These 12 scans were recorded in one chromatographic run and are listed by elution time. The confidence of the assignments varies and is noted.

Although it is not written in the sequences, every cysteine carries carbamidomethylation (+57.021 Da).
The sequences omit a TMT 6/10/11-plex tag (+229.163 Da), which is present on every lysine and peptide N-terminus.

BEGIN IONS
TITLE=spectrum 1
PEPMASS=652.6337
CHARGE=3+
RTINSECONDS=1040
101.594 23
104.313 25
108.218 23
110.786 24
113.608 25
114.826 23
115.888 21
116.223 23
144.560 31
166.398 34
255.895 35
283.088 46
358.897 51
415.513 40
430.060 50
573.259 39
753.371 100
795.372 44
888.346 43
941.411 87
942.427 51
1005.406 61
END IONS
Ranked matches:
- HEEQPTPGYDM[Oxidation]HNR	tentative, 60%
Fragment ions: y4 = 573.259, b4 = 753.371, y8 = 1005.406

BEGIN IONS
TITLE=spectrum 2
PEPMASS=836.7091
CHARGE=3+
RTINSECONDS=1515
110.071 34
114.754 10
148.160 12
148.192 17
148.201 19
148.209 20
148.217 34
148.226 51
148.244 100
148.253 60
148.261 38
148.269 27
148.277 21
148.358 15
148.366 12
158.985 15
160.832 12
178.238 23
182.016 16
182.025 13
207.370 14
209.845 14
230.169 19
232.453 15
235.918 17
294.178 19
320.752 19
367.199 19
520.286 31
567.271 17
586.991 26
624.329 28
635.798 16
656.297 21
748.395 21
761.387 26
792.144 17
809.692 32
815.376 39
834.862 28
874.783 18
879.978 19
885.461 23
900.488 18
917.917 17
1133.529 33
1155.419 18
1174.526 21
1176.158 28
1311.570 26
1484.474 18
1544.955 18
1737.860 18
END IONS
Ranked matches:
- HEQHAWDHCEHLDYVM[Oxidation]R	fairly confident, 90%
Share of listed intensity explained: 24% | Cleavages seen: 4 of 16 | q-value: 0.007 | Protein: NADH dehydrogenase [ubiquinone] 1 beta subcomplex subunit 7 (NDUFB7, A0ABI8AS26) | Position in protein: 82-98 | Stretches of unproven order: H1-Q3, A5-D7, C9-R17
Fragment ions: imm. H = 110.071, whole tag = 230.169, y4-64 = 520.286, b7^2+ = 567.271, b3 = 624.329, b8^2+ = 635.798, y6-64 = 748.395, b4 = 761.387, prec-64^3+ = 815.376, y7-64 = 885.461, b7 = 1133.529, y9-64 = 1174.526

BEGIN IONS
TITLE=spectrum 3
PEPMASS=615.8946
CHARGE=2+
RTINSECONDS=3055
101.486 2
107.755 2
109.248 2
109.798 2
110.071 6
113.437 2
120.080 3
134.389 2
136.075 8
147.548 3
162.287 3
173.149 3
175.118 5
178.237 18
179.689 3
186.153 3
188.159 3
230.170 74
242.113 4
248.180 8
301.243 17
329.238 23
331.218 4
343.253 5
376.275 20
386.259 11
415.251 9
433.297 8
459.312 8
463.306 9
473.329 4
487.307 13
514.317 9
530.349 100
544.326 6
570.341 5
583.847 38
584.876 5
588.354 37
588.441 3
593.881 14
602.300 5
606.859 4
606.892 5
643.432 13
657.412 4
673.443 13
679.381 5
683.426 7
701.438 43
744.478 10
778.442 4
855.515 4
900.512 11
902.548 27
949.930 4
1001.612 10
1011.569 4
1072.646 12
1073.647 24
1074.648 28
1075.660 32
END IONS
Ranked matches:
- VGTTLPGK	confident, 99%
Share of listed intensity explained: 56% | Cleavages seen: 7 of 7 | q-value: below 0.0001 | Protein: 1,4-alpha-glucan-branching enzyme (GBE1, Q6T308) | Position in protein: 635-642 | Stretches of unproven order: none
Fragment ions: whole tag = 230.170, a1 = 301.243, b1 = 329.238, y1 = 376.275, b2 = 386.259, y2 = 433.297, a3 = 459.312, b3 = 487.307, y3 = 530.349, b4-18 = 570.341, b4 = 588.354, prec-18^2+ = 606.892, y4 = 643.432, a5 = 673.443, b5-18 = 683.426, b5 = 701.438, y5 = 744.478, b7 = 855.515, y7 = 902.548

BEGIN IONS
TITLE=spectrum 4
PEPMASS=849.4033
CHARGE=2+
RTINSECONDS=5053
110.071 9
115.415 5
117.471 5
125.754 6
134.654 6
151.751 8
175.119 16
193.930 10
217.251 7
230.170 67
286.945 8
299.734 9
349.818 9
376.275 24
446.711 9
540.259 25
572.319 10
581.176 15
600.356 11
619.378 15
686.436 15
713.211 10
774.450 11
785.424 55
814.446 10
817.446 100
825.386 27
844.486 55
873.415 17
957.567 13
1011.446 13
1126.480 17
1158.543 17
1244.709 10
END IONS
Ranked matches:
- VGADDADGIDMAYR	fairly confident, 90%
Share of listed intensity explained: 33% | Cleavages seen: 5 of 13 | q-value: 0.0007 | Protein: Alanine--tRNA ligase (AARS1, A0ABI7WAV0) | Position in protein: 283-296 | Stretches of unproven order: V1-D4, A6-D7, G8-D10, M11-Y13
Fragment ions: y1 = 175.119, whole tag = 230.170, y4 = 540.259, b4 = 572.319, y7 = 825.386, b7 = 873.415, y9 = 1011.446, y10 = 1126.480, b10 = 1158.543

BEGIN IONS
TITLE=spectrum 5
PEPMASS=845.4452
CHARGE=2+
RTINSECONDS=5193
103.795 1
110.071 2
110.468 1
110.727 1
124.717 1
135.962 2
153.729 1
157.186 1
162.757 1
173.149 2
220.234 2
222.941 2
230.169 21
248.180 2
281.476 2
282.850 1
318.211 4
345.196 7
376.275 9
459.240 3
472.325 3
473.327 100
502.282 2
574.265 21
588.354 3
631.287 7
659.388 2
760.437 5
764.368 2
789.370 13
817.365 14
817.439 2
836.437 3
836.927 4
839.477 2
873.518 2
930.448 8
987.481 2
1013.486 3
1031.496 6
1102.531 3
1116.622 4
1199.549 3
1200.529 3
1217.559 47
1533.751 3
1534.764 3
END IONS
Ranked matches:
- DNDGWITADPK	confident, 99%
Share of listed intensity explained: 87% | Cleavages seen: 10 of 10 | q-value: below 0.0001 | Protein: Fibrinogen beta chain (FGB, A0ABI7Z0Z5) | Position in protein: 451-461 | Stretches of unproven order: none
Fragment ions: whole tag = 230.169, b1 = 345.196, y1 = 376.275, b2 = 459.240, y2 = 473.327, b3 = 574.265, y3 = 588.354, b4 = 631.287, y4 = 659.388, y5 = 760.437, a5 = 789.370, b5 = 817.365, prec-18^2+ = 836.437, prec-17^2+ = 836.927, y6 = 873.518, b6 = 930.448, b7-18 = 1013.486, b7 = 1031.496, b8 = 1102.531, y8 = 1116.622, b9-18 = 1199.549, b9-17 = 1200.529, b9 = 1217.559

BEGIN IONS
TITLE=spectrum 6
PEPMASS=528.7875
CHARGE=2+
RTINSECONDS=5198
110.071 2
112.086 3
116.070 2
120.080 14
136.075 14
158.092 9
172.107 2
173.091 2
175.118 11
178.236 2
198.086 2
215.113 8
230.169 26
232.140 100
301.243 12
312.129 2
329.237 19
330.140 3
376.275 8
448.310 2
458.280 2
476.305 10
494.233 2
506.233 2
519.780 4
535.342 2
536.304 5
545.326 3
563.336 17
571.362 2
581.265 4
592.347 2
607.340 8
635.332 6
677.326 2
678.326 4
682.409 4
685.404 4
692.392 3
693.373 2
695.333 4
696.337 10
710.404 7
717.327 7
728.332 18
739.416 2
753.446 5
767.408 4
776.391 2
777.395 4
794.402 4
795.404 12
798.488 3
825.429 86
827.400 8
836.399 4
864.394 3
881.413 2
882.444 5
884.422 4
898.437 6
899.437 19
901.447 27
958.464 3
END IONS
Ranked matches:
- VFSFDGR	confident, 99%
Share of listed intensity explained: 64% | Cleavages seen: 6 of 6 | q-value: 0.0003 | Protein: Thrombospondin-like N-terminal domain-containing protein (COL18A1, A0ABI7ZPG2) | Position in protein: 1408-1414 | Stretches of unproven order: none
Fragment ions: imm. R-17 = 112.086, imm. F = 120.080, y1-17 = 158.092, y1 = 175.118, y2-17 = 215.113, whole tag = 230.169, y2 = 232.140, a1 = 301.243, b1 = 329.237, y3-17 = 330.140, a2 = 448.310, b2 = 476.305, y4 = 494.233, prec-18^2+ = 519.780, a3 = 535.342, b3-18 = 545.326, b3 = 563.336, y5 = 581.265, a4 = 682.409, b4-18 = 692.392, b4 = 710.404, y6 = 728.332, b5 = 825.429, b6 = 882.444

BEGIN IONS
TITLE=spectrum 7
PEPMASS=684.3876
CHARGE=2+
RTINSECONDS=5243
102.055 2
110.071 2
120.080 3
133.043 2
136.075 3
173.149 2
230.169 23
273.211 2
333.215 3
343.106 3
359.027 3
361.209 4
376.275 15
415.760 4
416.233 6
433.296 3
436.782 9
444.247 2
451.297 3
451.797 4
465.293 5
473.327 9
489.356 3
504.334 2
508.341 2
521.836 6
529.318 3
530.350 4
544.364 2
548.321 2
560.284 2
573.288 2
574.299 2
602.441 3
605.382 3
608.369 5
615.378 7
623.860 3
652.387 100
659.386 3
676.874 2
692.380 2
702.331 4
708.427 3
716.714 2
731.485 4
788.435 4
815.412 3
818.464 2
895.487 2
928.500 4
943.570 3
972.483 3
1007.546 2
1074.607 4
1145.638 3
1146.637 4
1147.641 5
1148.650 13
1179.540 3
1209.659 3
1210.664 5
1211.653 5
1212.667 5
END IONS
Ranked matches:
- MM[Oxidation]EEILK	fairly confident, 90%
Share of listed intensity explained: 48% | Cleavages seen: 5 of 6 | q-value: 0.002 | Protein: Fibrinogen C-terminal domain-containing protein (FGG, A0ABI7YZQ5) | Position in protein: 115-121 | Stretches of unproven order: M2-E3
Fragment ions: imm. E = 102.055, whole tag = 230.169, a1 = 333.215, b1 = 361.209, y1 = 376.275, b2-64 = 444.247, y2 = 489.356, b3-64 = 573.288, y3 = 602.441, prec-64^2+ = 652.387, b4-64 = 702.331, y4 = 731.485, b5-64 = 815.412, b6-64 = 928.500

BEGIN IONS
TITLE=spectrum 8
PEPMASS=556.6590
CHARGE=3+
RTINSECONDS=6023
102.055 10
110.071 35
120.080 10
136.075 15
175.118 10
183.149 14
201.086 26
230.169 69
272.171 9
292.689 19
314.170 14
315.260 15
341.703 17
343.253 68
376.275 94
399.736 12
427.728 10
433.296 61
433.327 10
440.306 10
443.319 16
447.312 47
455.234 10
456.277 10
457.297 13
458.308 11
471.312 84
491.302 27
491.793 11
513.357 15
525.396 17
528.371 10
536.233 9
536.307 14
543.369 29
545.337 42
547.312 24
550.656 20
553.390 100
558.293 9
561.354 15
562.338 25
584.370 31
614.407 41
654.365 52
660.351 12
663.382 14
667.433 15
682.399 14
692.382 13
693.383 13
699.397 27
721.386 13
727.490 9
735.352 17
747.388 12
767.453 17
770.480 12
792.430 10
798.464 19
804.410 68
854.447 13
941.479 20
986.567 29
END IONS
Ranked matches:
- LPLPPEETEGK	confident, 99%
Share of listed intensity explained: 34% | Cleavages seen: 8 of 10 | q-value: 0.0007 | Protein: Cadherin domain-containing protein (CDH16, A0ABI7W4K3) | Position in protein: 44-54 | Stretches of unproven order: P4-E6
Fragment ions: imm. E = 102.055, whole tag = 230.169, a1 = 315.260, b1 = 343.253, y1 = 376.275, y2 = 433.296, b2 = 440.306, a3 = 525.396, prec-18^3+ = 550.656, b3 = 553.390, y8^2+ = 558.293, y3 = 562.338, y4 = 663.382, y5 = 792.430

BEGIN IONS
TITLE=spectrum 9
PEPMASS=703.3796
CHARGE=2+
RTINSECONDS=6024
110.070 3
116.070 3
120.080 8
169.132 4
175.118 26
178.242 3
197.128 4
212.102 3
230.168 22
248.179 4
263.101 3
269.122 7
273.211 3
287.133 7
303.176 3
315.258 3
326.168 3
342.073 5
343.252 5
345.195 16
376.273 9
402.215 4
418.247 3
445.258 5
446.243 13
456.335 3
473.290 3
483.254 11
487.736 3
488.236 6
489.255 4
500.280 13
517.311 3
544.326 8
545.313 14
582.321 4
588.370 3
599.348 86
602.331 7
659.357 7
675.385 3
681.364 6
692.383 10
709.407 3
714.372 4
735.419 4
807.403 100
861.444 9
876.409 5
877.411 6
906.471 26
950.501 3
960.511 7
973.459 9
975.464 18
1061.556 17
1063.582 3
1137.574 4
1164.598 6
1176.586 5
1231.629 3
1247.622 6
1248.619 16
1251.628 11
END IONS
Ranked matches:
- DTVFDVPVER	confident, 99%
Share of listed intensity explained: 66% | Cleavages seen: 7 of 9 | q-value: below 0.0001 | Protein: gamma-butyrobetaine dioxygenase (BBOX1, A0ABI7XT10) | Position in protein: 297-306 | Stretches of unproven order: P7-E9
Fragment ions: imm. F = 120.080, int VP-28 = 169.132, y1 = 175.118, int VP = 197.128, whole tag = 230.168, int FD = 263.101, y2-17 = 287.133, int PVE = 326.168, b1 = 345.195, a2 = 418.247, b2 = 446.243, y4-17 = 483.254, y4 = 500.280, a3 = 517.311, b3 = 545.313, y5-17 = 582.321, y5 = 599.348, b4 = 692.383, y6 = 714.372, b5 = 807.403, y7 = 861.444, b6 = 906.471, y8 = 960.511, y9 = 1061.556, b9 = 1231.629

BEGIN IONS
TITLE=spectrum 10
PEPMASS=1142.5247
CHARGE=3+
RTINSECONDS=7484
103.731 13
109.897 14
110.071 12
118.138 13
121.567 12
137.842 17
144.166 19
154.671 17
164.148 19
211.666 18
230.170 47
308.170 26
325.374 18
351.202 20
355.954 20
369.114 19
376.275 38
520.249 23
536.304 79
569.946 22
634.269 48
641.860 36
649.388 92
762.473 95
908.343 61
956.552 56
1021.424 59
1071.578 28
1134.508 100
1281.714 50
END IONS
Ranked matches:
- CEDCGGLLSEGDNQGCYPLDGHILCK	fairly confident, 90%
Share of listed intensity explained: 75% | Cleavages seen: 11 of 25 | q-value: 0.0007 | Protein: LIM zinc-binding domain-containing protein (LPP, A0ABI8AAJ6) | Position in protein: 594-619 | Stretches of unproven order: C1-D3, C4-G6, S9-Y17, P18-L19, G21-H22
Fragment ions: imm. H = 110.071, whole tag = 230.170, int GHI = 308.170, y1 = 376.275, int PLDGH = 520.249, y2 = 536.304, b3 = 634.269, y3 = 649.388, y4 = 762.473, b6 = 908.343, y6 = 956.552, b7 = 1021.424, y7 = 1071.578, b8 = 1134.508, y9 = 1281.714

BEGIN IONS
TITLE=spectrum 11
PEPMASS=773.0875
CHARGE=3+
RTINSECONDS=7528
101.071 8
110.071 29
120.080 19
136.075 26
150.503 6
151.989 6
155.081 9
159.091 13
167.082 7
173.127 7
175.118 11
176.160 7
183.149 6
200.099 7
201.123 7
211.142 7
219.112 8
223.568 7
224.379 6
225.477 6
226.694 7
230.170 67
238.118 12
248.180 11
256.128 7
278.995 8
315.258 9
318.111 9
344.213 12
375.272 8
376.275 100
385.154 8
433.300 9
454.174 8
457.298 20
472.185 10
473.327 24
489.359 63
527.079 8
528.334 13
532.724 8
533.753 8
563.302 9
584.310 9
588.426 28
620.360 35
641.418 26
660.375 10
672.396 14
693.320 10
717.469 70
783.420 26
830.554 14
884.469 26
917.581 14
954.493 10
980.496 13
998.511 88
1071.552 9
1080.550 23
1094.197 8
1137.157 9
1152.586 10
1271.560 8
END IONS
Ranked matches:
- NLYYTNPGTM[Oxidation]SIEVLK	confident, 99%
Share of listed intensity explained: 60% | Cleavages seen: 13 of 15 | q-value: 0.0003 | Protein: EGF-like domain-containing protein (LRP2, A0ABI8A380) | Position in protein: 1837-1852 | Stretches of unproven order: P7-G8, T9-M10
Fragment ions: imm. Y = 136.075, int PG = 155.081, int SI-28 = 173.127, int SI = 201.123, whole tag = 230.170, int PGT-18 = 238.118, int PGT = 256.128, b1 = 344.213, y1 = 376.275, b2 = 457.298, y2 = 489.359, y3 = 588.426, b3 = 620.360, y10^2+ = 660.375, y4 = 717.469, b4 = 783.420, y5 = 830.554, b5 = 884.469, y6 = 917.581, b6-18 = 980.496, b6 = 998.511, b8 = 1152.586

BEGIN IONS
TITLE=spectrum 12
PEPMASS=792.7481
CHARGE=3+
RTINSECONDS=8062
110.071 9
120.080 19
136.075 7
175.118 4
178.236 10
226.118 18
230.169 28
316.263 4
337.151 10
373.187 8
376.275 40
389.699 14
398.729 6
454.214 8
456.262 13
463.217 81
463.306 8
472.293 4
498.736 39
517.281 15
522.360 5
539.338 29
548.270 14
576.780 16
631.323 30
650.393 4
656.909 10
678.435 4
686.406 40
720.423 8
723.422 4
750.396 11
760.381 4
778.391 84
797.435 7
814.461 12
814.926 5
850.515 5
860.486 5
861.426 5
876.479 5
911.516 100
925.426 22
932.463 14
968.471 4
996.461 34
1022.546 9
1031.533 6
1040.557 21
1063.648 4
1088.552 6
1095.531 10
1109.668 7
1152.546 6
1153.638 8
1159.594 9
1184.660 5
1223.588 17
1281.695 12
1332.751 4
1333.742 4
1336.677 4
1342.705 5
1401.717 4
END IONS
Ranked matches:
- TADGGFM[Oxidation]AVGAIEPQFYK	confident, 99%
Share of listed intensity explained: 68% | Cleavages seen: 14 of 17 | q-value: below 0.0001 | Protein: Alpha-methylacyl-CoA racemase (SLC45A2, A0ABI7Y157) | Position in protein: 225-242 | Stretches of unproven order: T1-D3
Fragment ions: imm. F = 120.080, imm. Y = 136.075, int PQ = 226.118, whole tag = 230.169, int PQF = 373.187, y1 = 376.275, y5^2+ = 456.262, b3 = 517.281, y2 = 539.338, b5 = 631.323, y3 = 686.406, a6 = 750.396, b6-18 = 760.381, b6 = 778.391, y4-17 = 797.435, y4 = 814.461, b7-64 = 861.426, y5 = 911.516, b7 = 925.426, b8-64 = 932.463, a8 = 968.471, b8 = 996.461, y6-18 = 1022.546, b9-64 = 1031.533, y6 = 1040.557, b10-64 = 1088.552, b9 = 1095.531, b10 = 1152.546, y7 = 1153.638, b11-64 = 1159.594, b11 = 1223.588, y9 = 1281.695, b12 = 1336.677, b13-64 = 1401.717

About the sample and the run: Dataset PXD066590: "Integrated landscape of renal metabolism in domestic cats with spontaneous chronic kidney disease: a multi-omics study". Sample origin: Felis catus. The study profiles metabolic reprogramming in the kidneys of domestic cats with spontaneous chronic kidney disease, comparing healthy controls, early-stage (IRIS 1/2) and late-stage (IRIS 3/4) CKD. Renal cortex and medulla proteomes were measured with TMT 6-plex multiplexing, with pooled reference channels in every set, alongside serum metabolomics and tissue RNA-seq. enzyme=trypsin. Source instrument: Orbitrap Fusion Lumos.